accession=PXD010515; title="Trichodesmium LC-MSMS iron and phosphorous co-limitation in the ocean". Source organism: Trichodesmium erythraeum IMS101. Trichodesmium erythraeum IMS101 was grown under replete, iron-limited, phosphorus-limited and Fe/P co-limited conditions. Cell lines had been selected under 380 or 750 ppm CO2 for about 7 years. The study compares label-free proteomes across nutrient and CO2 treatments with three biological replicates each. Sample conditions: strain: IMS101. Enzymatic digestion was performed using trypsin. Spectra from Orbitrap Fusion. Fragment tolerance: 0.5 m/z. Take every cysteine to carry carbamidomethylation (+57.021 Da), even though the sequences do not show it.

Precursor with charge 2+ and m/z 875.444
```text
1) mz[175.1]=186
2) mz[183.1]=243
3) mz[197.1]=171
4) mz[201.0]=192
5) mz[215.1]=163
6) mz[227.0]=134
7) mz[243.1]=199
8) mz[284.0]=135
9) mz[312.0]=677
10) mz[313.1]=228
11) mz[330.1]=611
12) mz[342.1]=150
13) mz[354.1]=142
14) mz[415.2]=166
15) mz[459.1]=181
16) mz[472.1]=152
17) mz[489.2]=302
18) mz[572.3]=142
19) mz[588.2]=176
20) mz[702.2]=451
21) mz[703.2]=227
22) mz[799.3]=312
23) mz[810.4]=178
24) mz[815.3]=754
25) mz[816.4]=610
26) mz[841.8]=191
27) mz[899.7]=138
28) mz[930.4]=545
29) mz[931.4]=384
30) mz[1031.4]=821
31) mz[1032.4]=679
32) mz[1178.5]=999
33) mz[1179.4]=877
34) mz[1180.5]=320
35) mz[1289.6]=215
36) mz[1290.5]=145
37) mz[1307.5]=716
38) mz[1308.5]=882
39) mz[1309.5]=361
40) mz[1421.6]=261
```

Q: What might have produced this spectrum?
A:
1) LSEIEFTDINVAGWR (prob. 99%)

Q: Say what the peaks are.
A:
mz,ion
175.1,y1
489.2,y4
588.2,y5
702.2,y6
815.3,y7
930.4,y8
1031.4,y9
1178.5,y10
1307.5,y11
201.0,b2
330.1,b3
572.3,b5
472.1,y4-NH3
1289.6,y11-H2O
183.1,b2-H2O
312.0,b3-H2O
415.2,a4
703.2,y6 13C
931.4,y8 13C
1032.4,y9 13C
1179.4,y10 13C

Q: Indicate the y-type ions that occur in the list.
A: y1, y4, y5, y6, y7, y8, y9, y10 and y11.